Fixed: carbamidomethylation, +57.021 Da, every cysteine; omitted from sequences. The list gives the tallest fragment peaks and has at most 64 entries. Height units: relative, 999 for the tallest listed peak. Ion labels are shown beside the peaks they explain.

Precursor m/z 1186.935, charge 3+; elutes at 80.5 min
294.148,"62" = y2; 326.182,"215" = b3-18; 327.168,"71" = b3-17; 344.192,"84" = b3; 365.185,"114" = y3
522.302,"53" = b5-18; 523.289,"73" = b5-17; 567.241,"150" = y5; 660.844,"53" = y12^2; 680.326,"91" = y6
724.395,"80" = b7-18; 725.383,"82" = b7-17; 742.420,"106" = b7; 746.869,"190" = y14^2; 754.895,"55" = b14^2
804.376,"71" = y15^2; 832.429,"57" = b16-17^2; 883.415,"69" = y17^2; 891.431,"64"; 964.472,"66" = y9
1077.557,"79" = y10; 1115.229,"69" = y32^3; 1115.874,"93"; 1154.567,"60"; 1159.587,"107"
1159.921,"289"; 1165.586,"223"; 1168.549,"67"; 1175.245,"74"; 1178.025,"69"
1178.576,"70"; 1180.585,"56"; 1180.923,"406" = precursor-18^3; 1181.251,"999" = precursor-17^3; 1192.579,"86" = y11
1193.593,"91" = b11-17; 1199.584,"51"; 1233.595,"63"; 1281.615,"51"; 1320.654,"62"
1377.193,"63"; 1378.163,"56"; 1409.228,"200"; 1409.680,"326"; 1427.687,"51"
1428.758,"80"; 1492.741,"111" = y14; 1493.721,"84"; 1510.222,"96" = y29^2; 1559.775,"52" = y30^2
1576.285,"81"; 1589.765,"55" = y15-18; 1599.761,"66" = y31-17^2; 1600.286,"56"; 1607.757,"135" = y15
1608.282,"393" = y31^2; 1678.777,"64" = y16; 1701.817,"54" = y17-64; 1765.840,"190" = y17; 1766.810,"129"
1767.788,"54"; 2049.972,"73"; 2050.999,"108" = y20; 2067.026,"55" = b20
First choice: QSKPVTTPEEIAQVATISAN[Deamidated]GDKDIGNIISDAM[Oxidation]K 0.99
Molecular formula: C150H252N40O57S
Explained intensity: 65%
Protein match: 60 kDa heat shock protein, mitochondrial (Hspd1, P63038)
Species: Mus musculus
Precursor neutral mass: 3557.783 Da
Stretches of unproven order: Q1-S2, P8-V14, A15-I17, G21-D22, G26-I28, S30-D31, M33-K34

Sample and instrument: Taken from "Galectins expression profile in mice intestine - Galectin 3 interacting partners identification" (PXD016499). This one is from Mus musculus. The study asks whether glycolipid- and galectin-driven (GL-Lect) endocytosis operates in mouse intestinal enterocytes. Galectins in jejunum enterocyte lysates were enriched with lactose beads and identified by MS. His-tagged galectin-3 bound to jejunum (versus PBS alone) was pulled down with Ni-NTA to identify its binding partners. Conditions of this sample: strain: C57BL/6; material: jejunum enterocytes. The enzyme used for digestion was trypsin. Which fragmentation method? HCD.